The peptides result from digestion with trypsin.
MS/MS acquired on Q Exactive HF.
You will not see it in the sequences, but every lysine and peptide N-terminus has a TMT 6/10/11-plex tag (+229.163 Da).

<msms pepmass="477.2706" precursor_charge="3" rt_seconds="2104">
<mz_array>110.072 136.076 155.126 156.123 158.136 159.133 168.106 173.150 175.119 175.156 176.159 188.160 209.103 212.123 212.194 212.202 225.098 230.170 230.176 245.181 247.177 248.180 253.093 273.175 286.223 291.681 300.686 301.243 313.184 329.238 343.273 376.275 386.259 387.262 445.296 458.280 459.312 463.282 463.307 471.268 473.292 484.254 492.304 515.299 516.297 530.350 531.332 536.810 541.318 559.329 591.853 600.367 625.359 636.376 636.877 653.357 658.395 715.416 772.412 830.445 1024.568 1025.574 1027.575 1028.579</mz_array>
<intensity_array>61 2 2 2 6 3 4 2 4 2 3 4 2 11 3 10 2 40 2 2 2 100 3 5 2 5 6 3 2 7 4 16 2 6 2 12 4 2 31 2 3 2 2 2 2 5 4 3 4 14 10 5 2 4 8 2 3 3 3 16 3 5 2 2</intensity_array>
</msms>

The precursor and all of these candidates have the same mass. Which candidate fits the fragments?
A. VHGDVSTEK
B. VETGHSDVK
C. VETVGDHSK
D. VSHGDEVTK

Answer C: VETVGDHSK. Matched b and y ions per candidate: 2 for A, 4 for B, 12 for C and 2 for D.

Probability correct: 99%
Annotation:
110.072,H immonium
225.098,internal HS
230.170,whole tag
253.093,internal DH
291.681,y3-18^2
300.686,y3^2
301.243,a1
329.238,b1
376.275,y1
445.296,y2-18
458.280,b2
463.307,y2
471.268,precursor-18^3
484.254,b7^2
531.332,a3
541.318,b3-18
559.329,b3
600.367,y3
658.395,b4
715.416,b5
772.412,y5
830.445,b6